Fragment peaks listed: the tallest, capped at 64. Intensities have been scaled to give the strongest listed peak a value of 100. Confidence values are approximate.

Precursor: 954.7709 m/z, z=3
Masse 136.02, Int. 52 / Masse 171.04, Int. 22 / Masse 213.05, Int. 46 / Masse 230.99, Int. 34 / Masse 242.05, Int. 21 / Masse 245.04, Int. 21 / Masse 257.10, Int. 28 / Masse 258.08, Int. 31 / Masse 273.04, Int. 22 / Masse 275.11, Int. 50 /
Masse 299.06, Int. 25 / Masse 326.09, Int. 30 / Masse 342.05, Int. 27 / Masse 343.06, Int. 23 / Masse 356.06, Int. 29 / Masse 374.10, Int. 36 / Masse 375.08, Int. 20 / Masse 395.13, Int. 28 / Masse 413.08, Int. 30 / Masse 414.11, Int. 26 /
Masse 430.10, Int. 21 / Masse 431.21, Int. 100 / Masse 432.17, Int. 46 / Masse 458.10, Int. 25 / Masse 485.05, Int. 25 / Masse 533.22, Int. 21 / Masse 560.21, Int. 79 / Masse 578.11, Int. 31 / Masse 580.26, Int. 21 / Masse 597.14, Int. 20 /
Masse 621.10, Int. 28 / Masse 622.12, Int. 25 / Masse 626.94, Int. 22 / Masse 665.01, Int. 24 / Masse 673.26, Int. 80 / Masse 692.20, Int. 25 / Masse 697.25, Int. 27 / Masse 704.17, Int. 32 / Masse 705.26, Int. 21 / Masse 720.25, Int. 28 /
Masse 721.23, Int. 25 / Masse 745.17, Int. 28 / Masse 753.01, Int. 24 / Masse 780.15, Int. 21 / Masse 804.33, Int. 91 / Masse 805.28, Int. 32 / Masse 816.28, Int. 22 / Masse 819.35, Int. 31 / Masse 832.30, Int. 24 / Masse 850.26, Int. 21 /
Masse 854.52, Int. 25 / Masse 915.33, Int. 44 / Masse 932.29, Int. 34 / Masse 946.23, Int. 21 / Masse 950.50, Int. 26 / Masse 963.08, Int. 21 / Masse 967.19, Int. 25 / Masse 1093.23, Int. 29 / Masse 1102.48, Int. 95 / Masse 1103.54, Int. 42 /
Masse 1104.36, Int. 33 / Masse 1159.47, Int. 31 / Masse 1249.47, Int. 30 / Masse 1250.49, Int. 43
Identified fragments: 230.99: b2+, 257.10: y2-H2O+, 258.08: y2-NH3+, 275.11: y2+, 326.09: b3-H2O+, 356.06: y3-H2O+, 374.10: y3+, 413.08: b4-H2O+ or y4-H2O+, 431.21: y4+, 560.21: y5+, 673.26: y6+, 692.20: a7+, 720.25: b7+, 804.33: y7+, 805.28: y7+ isotope, 915.33: y8-NH3+, 932.29: y8+, 946.23: b9-H2O+, 1093.23: b10+, 1102.48: y10+, 1103.54: y10+ isotope, 1249.47: y11+
Peptide: ETLSSSDEDEFTSGQFGLQMIEGVQK [90%]
PTMs: none
Elemental formula: C121H188N30O48S
Calculated monoisotopic mass: 2861.2913 Da
Precursor mass error: -0.1 ppm
Source protein: Uncharacterized protein (Tery_1090, Q116W8)
Location: 623-648

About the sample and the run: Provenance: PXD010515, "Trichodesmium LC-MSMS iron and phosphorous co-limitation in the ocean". The sample material stems from Trichodesmium erythraeum IMS101. Proteolysis: trypsin. The measurements were made on Orbitrap Fusion. Fragment tolerance: 0.5 m/z.